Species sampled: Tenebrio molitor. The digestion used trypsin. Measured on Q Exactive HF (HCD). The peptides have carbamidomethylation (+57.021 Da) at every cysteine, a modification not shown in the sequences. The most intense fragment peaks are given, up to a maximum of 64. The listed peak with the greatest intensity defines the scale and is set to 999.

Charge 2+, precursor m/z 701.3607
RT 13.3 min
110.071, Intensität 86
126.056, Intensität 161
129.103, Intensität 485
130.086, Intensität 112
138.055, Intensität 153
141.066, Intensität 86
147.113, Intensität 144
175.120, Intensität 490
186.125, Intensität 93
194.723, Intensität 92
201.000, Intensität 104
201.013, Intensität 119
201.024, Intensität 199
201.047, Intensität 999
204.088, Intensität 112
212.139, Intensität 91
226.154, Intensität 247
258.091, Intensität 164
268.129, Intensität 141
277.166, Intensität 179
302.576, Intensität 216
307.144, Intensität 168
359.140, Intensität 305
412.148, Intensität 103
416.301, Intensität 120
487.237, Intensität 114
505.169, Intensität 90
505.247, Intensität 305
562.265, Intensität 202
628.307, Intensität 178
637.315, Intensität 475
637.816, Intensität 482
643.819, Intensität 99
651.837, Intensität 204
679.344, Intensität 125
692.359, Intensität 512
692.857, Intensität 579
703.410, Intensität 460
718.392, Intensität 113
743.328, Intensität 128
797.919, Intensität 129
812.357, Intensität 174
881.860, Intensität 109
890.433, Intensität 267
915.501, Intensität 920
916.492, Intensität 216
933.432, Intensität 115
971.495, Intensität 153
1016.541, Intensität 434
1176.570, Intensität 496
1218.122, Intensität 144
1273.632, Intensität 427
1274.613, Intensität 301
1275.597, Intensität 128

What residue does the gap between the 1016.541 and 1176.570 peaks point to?
The spacing comes out at 160.029. That corresponds to cysteine (C) with carbamidomethylation, residue mass 160.031.

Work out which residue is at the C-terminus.
R = arginine.

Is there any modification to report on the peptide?
No, there is none to report.

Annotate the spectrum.
175.120  y1 +R
416.301  y3 +LK
703.410  y6 +GTE
915.501  y8 +PD
1016.541  y9 +T
1176.570  y10 +C
1273.632  y11 +P
637.315  y11 2+
226.154  b2 +KP
487.237  b4 +CT
628.307  y11-H2O 2+
692.359  prec-H2O 2+
692.857  prec-NH3 2+
258.091  internal-PC
359.140  internal-PCT
637.816  y11 2+ M+1

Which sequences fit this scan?
KPCTPDGTELKR
Confidence: 99%
Alternatives: none found

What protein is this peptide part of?
Chemosensory protein CSP12 mRNA (A0A0C5DAQ4), residues 53 to 64; it is shared, with other genes numbering 1.